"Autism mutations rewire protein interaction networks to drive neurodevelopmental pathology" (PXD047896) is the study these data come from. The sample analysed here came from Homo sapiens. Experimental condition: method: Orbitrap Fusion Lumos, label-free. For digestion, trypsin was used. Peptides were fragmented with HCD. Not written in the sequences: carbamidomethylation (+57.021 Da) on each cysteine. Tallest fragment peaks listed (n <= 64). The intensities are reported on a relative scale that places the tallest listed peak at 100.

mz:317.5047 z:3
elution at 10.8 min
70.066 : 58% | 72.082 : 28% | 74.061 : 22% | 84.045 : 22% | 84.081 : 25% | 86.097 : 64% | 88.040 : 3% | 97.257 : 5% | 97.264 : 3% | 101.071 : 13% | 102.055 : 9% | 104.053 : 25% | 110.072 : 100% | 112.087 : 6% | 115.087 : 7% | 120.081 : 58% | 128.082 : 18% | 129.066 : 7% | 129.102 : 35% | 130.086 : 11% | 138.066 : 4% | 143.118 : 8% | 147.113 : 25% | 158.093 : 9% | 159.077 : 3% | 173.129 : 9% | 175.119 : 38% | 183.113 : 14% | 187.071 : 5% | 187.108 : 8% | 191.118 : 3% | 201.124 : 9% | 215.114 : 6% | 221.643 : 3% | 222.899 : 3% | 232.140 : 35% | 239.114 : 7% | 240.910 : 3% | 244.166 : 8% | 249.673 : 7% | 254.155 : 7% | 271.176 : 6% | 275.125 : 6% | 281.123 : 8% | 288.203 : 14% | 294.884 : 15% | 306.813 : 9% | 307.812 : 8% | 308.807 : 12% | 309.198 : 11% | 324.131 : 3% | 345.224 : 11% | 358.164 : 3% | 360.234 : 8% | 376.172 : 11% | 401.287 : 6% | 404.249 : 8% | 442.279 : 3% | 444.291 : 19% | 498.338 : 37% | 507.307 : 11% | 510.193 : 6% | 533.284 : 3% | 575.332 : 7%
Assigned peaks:
m/z 175.12: y1 +R
m/z 288.20: y2 +I
m/z 444.29: y4 +GV
m/z 575.33: y5 +M
m/z 239.11: b2 +TH
m/z 376.17: b3 +H
m/z 158.09: y1-NH3
m/z 271.18: y2-NH3
m/z 358.16: b3-H2O
m/z 74.06: a1
m/z 72.08: Imm-V
m/z 86.10: Imm-L/I
m/z 104.05: Imm-M
m/z 110.07: Imm-H
m/z 112.09: Imm-R-NH3
Peptide candidates:
1. THHMGVIR: 99%
Monoisotopic mass: 949.4916 Da
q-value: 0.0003
Organism: Homo sapiens
Measured neutral mass: 949.492 Da
Residues whose order the peaks leave open: T1-H2, G5-V6
Probably mixed in: ADHGEPIGR [z=3] - b2 187.07, y2 232.14, b3 324.13, y3 345.22, y4 442.28, b5 510.19